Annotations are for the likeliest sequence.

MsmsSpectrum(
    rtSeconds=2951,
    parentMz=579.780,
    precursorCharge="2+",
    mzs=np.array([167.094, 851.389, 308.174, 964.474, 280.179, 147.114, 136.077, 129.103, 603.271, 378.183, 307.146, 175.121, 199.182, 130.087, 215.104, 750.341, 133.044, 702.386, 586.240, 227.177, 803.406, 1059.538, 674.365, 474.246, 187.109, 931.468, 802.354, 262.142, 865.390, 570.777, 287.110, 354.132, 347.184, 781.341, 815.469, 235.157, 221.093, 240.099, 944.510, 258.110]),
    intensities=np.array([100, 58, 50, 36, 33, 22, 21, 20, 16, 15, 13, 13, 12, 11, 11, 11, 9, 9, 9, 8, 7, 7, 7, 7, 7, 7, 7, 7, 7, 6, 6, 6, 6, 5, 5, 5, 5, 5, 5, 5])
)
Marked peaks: 175.121 -> y1, 603.271 -> y5, 750.341 -> y6, 851.389 -> y7, 964.474 -> y8, 308.174 -> b2, 586.240 -> y5-NH3, 167.094 -> a1, 280.179 -> a2, 570.777 -> parent-H2O++, 133.044 -> immonium C(cam)
First choice: H(cam)LTFPGNC(cam)R (leaning); or (cam)-HLTFPGNC(cam)R (doubtful)
The doubt is over which residue is modified.

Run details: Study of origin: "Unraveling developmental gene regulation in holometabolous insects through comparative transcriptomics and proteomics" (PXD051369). Taxonomy: Bombyx mori. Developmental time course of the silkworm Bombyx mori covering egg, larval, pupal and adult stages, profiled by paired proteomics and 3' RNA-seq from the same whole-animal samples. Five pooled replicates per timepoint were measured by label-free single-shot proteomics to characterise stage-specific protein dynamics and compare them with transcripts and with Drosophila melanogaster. Sample conditions: material: whole animal; time: egg, freshly laid (white); stage: egg. The digesting enzyme was trypsin. Mass spectrometer Orbitrap Exploris 480, fragmentation HCD.